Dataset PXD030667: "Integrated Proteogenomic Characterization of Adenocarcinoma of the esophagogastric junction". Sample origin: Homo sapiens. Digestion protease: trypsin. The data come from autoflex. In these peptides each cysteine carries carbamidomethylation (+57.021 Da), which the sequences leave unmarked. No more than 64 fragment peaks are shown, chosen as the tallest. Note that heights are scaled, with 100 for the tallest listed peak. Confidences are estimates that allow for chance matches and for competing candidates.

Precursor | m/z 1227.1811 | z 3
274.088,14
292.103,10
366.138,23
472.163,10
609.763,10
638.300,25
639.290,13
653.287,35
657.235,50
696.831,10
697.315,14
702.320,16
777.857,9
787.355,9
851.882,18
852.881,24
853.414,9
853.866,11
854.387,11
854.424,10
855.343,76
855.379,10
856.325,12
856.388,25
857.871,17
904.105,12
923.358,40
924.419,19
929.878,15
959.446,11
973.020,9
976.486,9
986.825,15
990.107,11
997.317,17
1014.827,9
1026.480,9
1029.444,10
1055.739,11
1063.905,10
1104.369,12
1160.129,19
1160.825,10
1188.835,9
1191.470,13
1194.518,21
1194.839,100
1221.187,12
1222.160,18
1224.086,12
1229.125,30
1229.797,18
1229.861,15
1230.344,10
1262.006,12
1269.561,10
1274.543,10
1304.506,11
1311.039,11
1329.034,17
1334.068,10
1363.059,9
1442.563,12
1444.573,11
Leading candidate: TTHVEEVTEAGDS[+79.9663]EGEQSYFVSTPDEHPGGHDR
P(correct): 30%
Other contenders: TTHVEEVTEAGDSEGEQS[+79.9663]YFVSTPDEHPGGHDR, probability 10%; TTHVEEVTEAGDSEGEQSY[+79.9663]FVSTPDEHPGGHDR, probability 10%; anything else, probability 50%
Positional isomers that this scan does not fully resolve.
Fragment annotation, taking the likeliest candidate:
274.088,14 (?)
292.103,10 (?)
366.138,23 (?)
472.163,10 (?)
609.763,10 (?)
638.300,25 (y6)
639.290,13 (?)
653.287,35 (?)
657.235,50 (?)
696.831,10 (?)
697.315,14 (b6)
702.320,16 (y13++)
777.857,9 (?)
787.355,9 (?)
851.882,18 (?)
852.881,24 (?)
853.414,9 (?)
853.866,11 (?)
854.387,11 (?)
854.424,10 (?)
855.343,76 (?)
855.379,10 (?)
856.325,12 (?)
856.388,25 (?)
857.871,17 (?)
904.105,12 (?)
923.358,40 (?)
924.419,19 (?)
929.878,15 (?)
959.446,11 (?)
973.020,9 (?)
976.486,9 (?)
986.825,15 (?)
990.107,11 (?)
997.317,17 (?)
1014.827,9 (?)
1026.480,9 (b9)
1029.444,10 (y18++)
1055.739,11 (?)
1063.905,10 (?)
1104.369,12 (?)
1160.129,19 (?)
1160.825,10 (?)
1188.835,9 (?)
1191.470,13 (?)
1194.518,21 (prec-H3PO4+++)
1194.839,100 (?)
1221.187,12 (?)
1222.160,18 (?)
1224.086,12 (?)
1229.125,30 (?)
1229.797,18 (?)
1229.861,15 (?)
1230.344,10 (?)
1262.006,12 (?)
1269.561,10 (b12)
1274.543,10 (?)
1304.506,11 (?)
1311.039,11 (?)
1329.034,17 (?)
1334.068,10 (?)
1363.059,9 (?)
1442.563,12 (y26++)
1444.573,11 (b26-NH3++)